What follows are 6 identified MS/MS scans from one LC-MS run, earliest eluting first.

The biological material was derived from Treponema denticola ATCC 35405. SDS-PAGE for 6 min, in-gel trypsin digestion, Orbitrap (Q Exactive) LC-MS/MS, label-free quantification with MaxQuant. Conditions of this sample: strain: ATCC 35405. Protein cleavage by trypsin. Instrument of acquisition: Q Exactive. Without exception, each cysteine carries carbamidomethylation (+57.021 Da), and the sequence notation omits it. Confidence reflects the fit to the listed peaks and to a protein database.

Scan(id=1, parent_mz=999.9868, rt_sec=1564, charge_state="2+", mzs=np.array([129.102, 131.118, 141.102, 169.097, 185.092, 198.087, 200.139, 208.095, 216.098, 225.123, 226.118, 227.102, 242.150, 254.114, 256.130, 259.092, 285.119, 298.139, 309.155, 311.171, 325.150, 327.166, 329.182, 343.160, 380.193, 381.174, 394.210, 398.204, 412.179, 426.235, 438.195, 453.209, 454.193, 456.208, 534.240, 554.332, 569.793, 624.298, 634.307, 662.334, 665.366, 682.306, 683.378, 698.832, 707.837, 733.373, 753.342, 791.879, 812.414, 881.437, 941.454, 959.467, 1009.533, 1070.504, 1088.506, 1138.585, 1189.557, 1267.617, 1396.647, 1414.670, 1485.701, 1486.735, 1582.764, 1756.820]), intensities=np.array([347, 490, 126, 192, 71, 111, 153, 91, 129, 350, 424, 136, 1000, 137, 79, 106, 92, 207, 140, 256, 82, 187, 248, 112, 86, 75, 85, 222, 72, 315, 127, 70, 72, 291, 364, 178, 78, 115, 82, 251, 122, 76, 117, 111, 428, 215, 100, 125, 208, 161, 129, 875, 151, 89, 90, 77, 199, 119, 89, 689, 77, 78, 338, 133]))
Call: IQSSPAPQTEPEAKKEEE with an M+1 precursor
Assignment confidence: 0.99
Alternative assignments: nothing close
Explained intensity: 76%
Backbone bonds with an ion: 11 of 17
Organism: Treponema denticola
Precursor neutral mass: 1997.959 Da (M+1 peak)
Peak assignments:
534.24	y4
662.33	y5 +K
733.37	y6 +A
959.47	y8 +PE
1088.51	y9 +E
1189.56	y10 +T
1414.67	y12 +PQ
707.84	y12^2
1485.70	y13 +A
1582.76	y14 +P
791.88	y14^2
1756.82	y16 +SS
242.15	b2 +IQ
329.18	b3 +S
259.09	y2-H2O
941.45	y8-H2O
1070.50	y9-H2O
1396.65	y12-H2O
698.83	y12-H2O^2
225.12	b2-NH3
311.17	b3-H2O
398.20	b4-H2O
141.10	internal-PA-CO
169.10	internal-PA
185.09	internal-SP
198.09	internal-QS-H2O
200.14	internal-AK
216.10	internal-QS
226.12	internal-PQ
227.10	internal-EP
256.13	internal-SPA
298.14	internal-PEA
309.16	internal-PQT-H2O
327.17	internal-PQT
343.16	internal-SSPA
394.21	internal-PAPQ
426.24	internal-PEAK
456.21	internal-PQTE
554.33	internal-PEAKK
624.30	internal-PAPQTE
682.31	internal-PQTEPE

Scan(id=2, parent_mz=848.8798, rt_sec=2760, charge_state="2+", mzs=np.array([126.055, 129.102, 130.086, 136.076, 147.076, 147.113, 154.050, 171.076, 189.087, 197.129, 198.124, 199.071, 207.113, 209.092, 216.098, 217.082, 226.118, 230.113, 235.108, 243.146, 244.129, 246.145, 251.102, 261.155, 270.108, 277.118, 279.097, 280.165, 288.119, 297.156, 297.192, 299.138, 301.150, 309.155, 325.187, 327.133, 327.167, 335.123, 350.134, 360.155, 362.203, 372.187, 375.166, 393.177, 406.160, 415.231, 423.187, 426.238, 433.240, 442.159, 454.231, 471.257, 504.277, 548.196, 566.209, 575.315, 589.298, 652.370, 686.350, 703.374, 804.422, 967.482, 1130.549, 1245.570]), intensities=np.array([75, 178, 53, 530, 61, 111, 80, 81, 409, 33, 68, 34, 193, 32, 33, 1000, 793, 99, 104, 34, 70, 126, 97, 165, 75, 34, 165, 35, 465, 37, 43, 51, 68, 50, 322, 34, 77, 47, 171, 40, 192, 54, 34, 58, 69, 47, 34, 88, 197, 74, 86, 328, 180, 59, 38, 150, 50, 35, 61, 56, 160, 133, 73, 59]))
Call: SEAYDYYTQAAATNK with an M+1 precursor
Assignment confidence: 0.99
Alternative assignments: nothing close
Explained intensity: 68%
Backbone bonds with an ion: 13 of 14
Organism: Treponema denticola
Precursor neutral mass: 1695.745 Da (M+1 peak)
Peak assignments:
147.11	y1 +K
261.16	y2 +N
362.20	y3 +T
433.24	y4 +A
504.28	y5 +A
575.32	y6 +A
703.37	y7 +Q
804.42	y8 +T
967.48	y9 +Y
1130.55	y10 +Y
1245.57	y11 +D
217.08	b2 +SE
288.12	b3 +A
566.21	b5 +YD
129.10	y1-H2O
130.09	y1-NH3
243.15	y2-H2O
244.13	y2-NH3
415.23	y4-H2O
686.35	y7-NH3
199.07	b2-H2O
270.11	b3-H2O
548.20	b5-H2O
189.09	a2
207.11	internal-AY-CO
216.10	internal-TN
230.11	internal-TQ
235.11	internal-AY
251.10	internal-YD-CO
279.10	internal-YD
299.14	internal-YY-CO
301.15	internal-TQA
327.13	internal-YY
350.13	internal-AYD
372.19	internal-TQAA
375.17	internal-YTQ-H2O
393.18	internal-YTQ
442.16	internal-YDY
136.08	imm Y

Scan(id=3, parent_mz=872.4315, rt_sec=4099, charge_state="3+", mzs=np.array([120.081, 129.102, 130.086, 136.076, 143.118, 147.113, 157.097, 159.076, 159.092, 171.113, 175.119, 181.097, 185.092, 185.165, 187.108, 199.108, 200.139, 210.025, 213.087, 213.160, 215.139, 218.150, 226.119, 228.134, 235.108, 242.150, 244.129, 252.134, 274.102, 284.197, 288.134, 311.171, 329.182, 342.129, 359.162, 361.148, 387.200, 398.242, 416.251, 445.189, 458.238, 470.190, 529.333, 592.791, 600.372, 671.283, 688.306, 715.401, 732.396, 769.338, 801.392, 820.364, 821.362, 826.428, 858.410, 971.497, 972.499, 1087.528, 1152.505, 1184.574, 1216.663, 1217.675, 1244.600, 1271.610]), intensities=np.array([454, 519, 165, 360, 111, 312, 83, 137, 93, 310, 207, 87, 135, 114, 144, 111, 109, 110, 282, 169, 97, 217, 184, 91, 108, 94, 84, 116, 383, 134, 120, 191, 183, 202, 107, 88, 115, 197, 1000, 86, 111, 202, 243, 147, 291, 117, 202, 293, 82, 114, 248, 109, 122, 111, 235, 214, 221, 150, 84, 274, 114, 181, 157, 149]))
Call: DKGCNIIGITGDVSPDEQDALPTAK with an M+1 precursor
Assignment confidence: 0.99
Alternative assignments: nothing close
Explained intensity: 72%
Backbone bonds with an ion: 16 of 24
Organism: Treponema denticola
Precursor neutral mass: 2614.273 Da (M+1 peak)
Peak assignments:
147.11	y1 +K
218.15	y2 +A
416.25	y4 +PT
529.33	y5 +L
600.37	y6 +A
715.40	y7 +D
972.50	y9 +EQ
1087.53	y10 +D
1184.57	y11 +P
592.79	y11^2
1271.61	y12 +S
244.13	b2 +DK
688.31	b6
801.39	b7 +I
858.41	b8 +G
971.50	b9 +I
1244.60	b12 +TGD
129.10	y1-H2O
130.09	y1-NH3
200.14	y2-H2O
398.24	y4-H2O
826.43	y8-NH3
226.12	b2-H2O
671.28	b6-NH3
143.12	internal-IG-CO
157.10	internal-SP-CO
159.08	internal-TG
171.11	internal-IG
181.10	internal-PT-H2O
185.09	internal-SP
187.11	internal-VS
199.11	internal-PT
213.09	internal-PD
215.14	internal-IT
228.13	internal-NI
274.10	internal-TGD
284.20	internal-IIG
329.18	internal-GITG
342.13	internal-PDE
445.19	internal-GCNI
470.19	internal-PDEQ

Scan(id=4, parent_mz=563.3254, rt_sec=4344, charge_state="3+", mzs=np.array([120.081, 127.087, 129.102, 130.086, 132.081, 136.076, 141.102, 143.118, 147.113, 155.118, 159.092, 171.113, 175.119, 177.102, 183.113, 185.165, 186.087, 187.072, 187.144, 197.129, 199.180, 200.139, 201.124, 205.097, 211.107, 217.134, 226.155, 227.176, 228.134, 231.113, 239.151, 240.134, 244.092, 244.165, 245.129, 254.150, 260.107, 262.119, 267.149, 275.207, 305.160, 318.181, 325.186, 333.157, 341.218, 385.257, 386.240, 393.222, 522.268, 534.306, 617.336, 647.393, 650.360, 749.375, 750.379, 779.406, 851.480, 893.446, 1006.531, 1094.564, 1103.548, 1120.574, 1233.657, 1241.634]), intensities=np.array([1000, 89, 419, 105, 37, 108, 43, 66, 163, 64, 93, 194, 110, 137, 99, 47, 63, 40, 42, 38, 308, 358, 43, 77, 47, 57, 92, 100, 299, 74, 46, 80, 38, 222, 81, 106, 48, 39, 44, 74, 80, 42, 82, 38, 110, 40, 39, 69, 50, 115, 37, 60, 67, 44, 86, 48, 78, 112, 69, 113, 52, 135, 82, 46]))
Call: ILNIINLNEKEFAR with an M+1 precursor
Assignment confidence: 0.99
Alternative assignments: nothing close
Explained intensity: 34%
Backbone bonds with an ion: 11 of 13
Organism: Treponema denticola
Precursor neutral mass: 1686.954 Da (M+1 peak)
Peak assignments:
175.12	y1 +R
393.22	y3 +FA
522.27	y4 +E
650.36	y5 +K
779.41	y6 +E
893.45	y7 +N
1006.53	y8 +L
1120.57	y9 +N
1233.66	y10 +I
617.34	y10^2
227.18	b2 +IL
341.22	b3 +N
1103.55	y9-NH3
199.18	a2
120.08	imm F

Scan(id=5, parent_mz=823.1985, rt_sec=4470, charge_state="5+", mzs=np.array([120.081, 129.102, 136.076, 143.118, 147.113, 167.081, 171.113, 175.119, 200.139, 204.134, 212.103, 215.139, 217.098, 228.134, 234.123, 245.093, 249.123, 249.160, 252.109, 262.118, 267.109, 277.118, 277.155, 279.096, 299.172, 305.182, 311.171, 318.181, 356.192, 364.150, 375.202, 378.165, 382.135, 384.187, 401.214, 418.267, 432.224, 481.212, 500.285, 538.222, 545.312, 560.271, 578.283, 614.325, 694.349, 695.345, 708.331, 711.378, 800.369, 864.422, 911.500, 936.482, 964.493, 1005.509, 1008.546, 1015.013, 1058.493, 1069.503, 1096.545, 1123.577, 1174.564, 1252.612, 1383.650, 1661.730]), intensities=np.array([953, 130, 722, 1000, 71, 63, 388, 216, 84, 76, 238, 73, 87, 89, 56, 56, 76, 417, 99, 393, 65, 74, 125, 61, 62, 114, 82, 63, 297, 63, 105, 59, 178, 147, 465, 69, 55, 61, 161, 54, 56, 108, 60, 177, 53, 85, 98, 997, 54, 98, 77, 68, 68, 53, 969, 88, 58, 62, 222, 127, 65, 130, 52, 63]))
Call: AVFNLASAHNYGVVYDYCGHGVGLGVHEDPSIPNVPER with an M+2 precursor
Assignment confidence: 0.85
Alternative assignments: something else - 0.15
Explained intensity: 77%
Backbone bonds with an ion: 16 of 37
Organism: Treponema denticola
Precursor neutral mass: 4110.956 Da (M+2 peak)
Peak assignments:
175.12	y1 +R
401.21	y3 +PE
500.29	y4 +V
614.33	y5 +N
711.38	y6 +P
356.19	y6^2
911.50	y8 +SI
1008.55	y9 +P
1123.58	y10 +D
1252.61	y11 +E
695.35	y12^2 +H
936.48	y18^2
1383.65	y25^2
171.11	b2 +AV
318.18	b3 +F
432.22	b4 +N
545.31	b5 +L
384.19	y3-NH3
694.35	y6-NH3
143.12	a2
200.14	internal-NL-CO
212.10	internal-PN
228.13	internal-NL
234.12	internal-FN-CO
252.11	internal-HN
262.12	internal-FN
267.11	internal-HE
279.10	internal-YD
299.17	internal-NLA
311.17	internal-PNV
375.20	internal-FNL
378.17	internal-VYD
382.14	internal-HED
120.08	imm F
136.08	imm Y

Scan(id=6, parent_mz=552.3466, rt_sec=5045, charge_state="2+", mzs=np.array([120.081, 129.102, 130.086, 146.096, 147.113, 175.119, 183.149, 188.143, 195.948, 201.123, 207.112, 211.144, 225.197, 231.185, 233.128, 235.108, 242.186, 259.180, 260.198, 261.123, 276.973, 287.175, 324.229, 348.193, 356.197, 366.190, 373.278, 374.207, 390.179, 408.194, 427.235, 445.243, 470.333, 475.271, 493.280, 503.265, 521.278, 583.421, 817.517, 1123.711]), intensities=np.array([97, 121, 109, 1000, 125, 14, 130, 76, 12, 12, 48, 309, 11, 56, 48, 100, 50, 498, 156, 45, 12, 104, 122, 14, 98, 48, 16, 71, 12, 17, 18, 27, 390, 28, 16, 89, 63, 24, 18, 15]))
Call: (+26)-IFSFIPLLK
Assignment confidence: 0.90
Alternative assignments: nothing close
Error: -0.4 ppm
Explained intensity: 66%
Backbone bonds with an ion: 7 of 8
Organism: Treponema denticola
Precursor neutral mass: 1102.679 Da
Peak assignments:
147.11	y1 +K
260.20	y2 +L
373.28	y3 +L
470.33	y4 +P
583.42	y5 +I
817.52	y7 +SF
287.18	b2 +(+26)-IF
374.21	b3 +S
521.28	b4 +F
129.10	y1-H2O
130.09	y1-NH3
242.19	y2-H2O
356.20	b3-H2O
503.27	b4-H2O
259.18	a2
493.28	a4
183.15	internal-IP-CO
207.11	internal-FS-CO
211.14	internal-IP
235.11	internal-FS
324.23	internal-IPL
348.19	internal-SFI
445.24	internal-SFIP
120.08	imm F